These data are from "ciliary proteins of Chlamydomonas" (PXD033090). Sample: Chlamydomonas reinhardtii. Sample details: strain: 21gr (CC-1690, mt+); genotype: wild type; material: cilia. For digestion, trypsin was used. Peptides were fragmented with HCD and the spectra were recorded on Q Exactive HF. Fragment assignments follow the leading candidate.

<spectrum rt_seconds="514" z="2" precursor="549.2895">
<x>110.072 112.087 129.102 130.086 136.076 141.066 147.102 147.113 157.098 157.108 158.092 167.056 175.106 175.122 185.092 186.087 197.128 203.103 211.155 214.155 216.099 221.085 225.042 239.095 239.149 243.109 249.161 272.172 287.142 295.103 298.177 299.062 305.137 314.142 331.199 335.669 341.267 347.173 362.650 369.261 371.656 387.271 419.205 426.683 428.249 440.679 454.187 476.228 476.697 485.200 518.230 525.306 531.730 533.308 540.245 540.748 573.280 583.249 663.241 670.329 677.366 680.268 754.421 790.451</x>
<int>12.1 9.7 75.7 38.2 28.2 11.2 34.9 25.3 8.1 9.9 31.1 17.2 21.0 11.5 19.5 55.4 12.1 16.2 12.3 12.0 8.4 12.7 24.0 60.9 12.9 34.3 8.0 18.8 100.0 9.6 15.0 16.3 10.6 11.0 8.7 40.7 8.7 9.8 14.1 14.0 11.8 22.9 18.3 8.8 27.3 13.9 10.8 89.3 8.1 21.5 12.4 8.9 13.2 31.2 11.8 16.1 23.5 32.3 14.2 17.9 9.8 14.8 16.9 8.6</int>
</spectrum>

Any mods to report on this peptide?
No reportable modification.

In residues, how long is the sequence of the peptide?
10 amino acid residues.

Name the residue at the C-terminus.
Residue: lysine (K).

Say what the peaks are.
147.11 (y1 +K), 331.20 (y3 +PS), 428.25 (y4 +P), 525.31 (y5 +P), 419.21 (b3 +RFD), 476.23 (b4 +G), 573.28 (b5 +P), 287.14 (b5++), 670.33 (b6 +P), 335.67 (b6++), 129.10 (y1-H2O), 130.09 (y1-NH3), 112.09 (imm R-NH3)

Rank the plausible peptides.
RFDGPPPPSK (very strong)